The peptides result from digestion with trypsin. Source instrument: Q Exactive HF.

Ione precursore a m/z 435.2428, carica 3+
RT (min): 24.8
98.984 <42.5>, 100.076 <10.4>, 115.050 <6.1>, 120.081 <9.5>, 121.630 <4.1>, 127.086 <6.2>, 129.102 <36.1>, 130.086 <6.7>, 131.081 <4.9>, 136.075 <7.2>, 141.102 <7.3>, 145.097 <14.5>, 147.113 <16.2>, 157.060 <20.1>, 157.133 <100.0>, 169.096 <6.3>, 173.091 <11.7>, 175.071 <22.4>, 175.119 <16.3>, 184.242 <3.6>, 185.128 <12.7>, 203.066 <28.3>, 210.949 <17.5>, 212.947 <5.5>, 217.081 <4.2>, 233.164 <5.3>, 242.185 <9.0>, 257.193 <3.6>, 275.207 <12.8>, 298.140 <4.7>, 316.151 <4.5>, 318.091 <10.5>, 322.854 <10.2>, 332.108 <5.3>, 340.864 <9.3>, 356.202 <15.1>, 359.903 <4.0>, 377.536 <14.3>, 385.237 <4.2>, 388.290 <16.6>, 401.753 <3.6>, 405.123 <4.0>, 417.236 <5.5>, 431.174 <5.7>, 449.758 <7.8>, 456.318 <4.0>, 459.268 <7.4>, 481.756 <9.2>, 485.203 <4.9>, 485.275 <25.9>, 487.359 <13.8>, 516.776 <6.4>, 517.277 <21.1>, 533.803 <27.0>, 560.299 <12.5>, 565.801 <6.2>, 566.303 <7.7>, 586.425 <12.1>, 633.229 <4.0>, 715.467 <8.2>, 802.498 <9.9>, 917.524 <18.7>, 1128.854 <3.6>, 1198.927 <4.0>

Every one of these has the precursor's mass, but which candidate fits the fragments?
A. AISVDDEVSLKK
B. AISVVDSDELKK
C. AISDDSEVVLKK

Candidate C. Matches among the b and y ions: 6 for A, 6 for B and 13 for C.

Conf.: 0.99
Ions assigned: 129.10 is y1-H2O, 130.09 is y1-NH3, 147.11 is y1, 157.13 is a2, 185.13 is b2, 275.21 is y2, 298.14 is int ISD-H2O, 316.15 is int ISD, 318.09 is int SDD, 332.11 is int DSE, 388.29 is y3, 401.75 is y7^2+, 405.12 is int SDDS, 431.17 is int ISDD, 459.27 is y8^2+, 487.36 is y4, 516.78 is y9^2+, 560.30 is y10^2+, 586.43 is y5, 715.47 is y6, 802.50 is y7, 917.52 is y8